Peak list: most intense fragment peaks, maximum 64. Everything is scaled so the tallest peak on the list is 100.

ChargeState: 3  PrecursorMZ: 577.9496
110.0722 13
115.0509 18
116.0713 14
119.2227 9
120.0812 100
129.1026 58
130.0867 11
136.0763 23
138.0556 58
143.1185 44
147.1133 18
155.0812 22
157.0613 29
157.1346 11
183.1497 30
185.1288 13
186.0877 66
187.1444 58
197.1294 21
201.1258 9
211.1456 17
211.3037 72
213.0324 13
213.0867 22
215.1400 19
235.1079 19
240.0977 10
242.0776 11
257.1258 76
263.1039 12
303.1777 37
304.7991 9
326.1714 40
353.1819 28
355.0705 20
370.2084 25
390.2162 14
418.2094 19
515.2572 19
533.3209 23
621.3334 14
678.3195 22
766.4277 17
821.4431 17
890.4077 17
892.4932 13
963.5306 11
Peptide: AGAAFVPIDPDYPDQR (very likely)
Modifications: none
Formula: C78H114N20O25
Error: +0.3 ppm
Bond coverage: 5 of 15
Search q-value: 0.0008
Order not fixed by the main ion series: A1-F5, V6-D9, P10-D11, P13-D14, Q15-R16
Assigned peaks:
| m/z | ion |
|---|---|
| 303.1777 | y2 |
| 515.2572 | y4 |
| 678.3195 | y5 |
| 890.4077 | y7 |
| 418.2094 | b5 |
| 390.2162 | a5 |
| 120.0812 | Imm-F |
| 136.0763 | Imm-Y |

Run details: The sample was obtained from Bacillus subtilis subsp. subtilis str. 168. Sample details: strain: 168. Protease used: trypsin. Mass spectrometer used: Q Exactive.